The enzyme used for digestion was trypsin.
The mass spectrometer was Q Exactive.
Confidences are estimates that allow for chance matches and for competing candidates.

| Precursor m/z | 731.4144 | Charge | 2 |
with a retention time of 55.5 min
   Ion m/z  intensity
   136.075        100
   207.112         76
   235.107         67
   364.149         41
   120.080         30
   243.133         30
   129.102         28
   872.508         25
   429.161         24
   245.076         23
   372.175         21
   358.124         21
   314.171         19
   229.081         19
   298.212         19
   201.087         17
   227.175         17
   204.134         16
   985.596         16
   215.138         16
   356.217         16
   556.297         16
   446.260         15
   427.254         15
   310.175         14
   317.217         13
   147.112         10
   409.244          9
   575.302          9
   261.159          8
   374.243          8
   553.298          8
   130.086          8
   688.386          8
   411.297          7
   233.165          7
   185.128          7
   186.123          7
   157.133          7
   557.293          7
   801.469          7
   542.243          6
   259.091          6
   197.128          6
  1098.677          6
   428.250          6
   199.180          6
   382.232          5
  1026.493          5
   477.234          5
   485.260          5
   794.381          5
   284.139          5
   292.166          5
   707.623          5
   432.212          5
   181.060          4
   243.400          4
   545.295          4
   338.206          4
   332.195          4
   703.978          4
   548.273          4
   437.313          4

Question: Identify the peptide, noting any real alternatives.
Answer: {"YAELLAIIEELGK": "99%"}

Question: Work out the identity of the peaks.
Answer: 147.112 = y1 | 204.134 = y2 | 317.217 = y3 | 446.260 = y4 | 575.302 = y5 | 688.386 = y6 | 801.469 = y7 | 872.508 = y8 | 985.596 = y9 | 1098.677 = y10 | 235.107 = b2 | 364.149 = b3 | 477.234 = b4 | 129.102 = y1-H2O | 130.086 = y1-NH3 | 186.123 = y2-H2O | 428.250 = y4-H2O | 557.293 = y5-H2O | 207.112 = a2 | 157.133 = LA-CO internal | 185.128 = LA internal | 199.180 = LL-CO internal | 201.087 = AE internal | 215.138 = EL-CO internal | 227.175 = LL internal | 243.133 = EL internal | 259.091 = EE internal | 298.212 = LLA internal | 314.171 = AEL internal | 338.206 = ELL-H2O internal | 356.217 = ELL internal | 372.175 = IEE internal | 411.297 = LLAI internal | 427.254 = AELL internal | 485.260 = IIEE internal | 136.075 = Y immonium

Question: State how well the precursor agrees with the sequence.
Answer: That is an error of +1.1 ppm, since the calculated m/z is 731.4136.

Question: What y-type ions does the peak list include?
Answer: y1, y2, y3, y4, y5, y6, y7, y8, y9 and y10.

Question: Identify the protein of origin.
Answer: Cyclin-dependent kinase 2-associated protein 1 (Cdk2ap1, O35207), residues 62 to 74.